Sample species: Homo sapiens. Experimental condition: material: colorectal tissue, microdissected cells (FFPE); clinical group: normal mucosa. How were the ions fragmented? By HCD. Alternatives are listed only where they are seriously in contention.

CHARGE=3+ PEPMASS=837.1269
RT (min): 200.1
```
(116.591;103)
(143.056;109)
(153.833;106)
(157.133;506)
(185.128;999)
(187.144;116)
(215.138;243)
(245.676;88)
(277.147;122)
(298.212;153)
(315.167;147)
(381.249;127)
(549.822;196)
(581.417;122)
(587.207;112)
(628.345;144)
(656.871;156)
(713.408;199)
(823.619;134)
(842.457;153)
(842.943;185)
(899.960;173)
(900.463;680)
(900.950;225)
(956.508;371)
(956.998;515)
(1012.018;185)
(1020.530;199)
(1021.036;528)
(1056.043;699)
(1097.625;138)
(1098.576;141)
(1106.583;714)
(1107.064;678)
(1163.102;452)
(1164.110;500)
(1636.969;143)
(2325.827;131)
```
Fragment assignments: a2 (157.133); b2 (185.128); internal LT-CO (187.144); internal LT (215.138); b3 (298.212); y3-NH3 (315.167); b4-H2O (381.249); y13^2 (656.871); y14^2 (713.408); y16^2 (842.457); y17^2 (899.960); y18^2 (956.508); y19-NH3^2 (1012.018); y19^2 (1020.530); y20^2 (1056.043); y10 (1097.625); y21^2 (1106.583); y22^2 (1163.102)
Leading candidate: AILTAQLDEELGGTPVQSRVVQGK
How sure: 0.90
Formula: C108H185N31O37 | Protein: Gelsolin (GSN, P06396) | Position in protein: 507-530 | Protein's organism: Homo sapiens | Order not fixed by the main ion series: A1-I2, G12-T14, P15-K24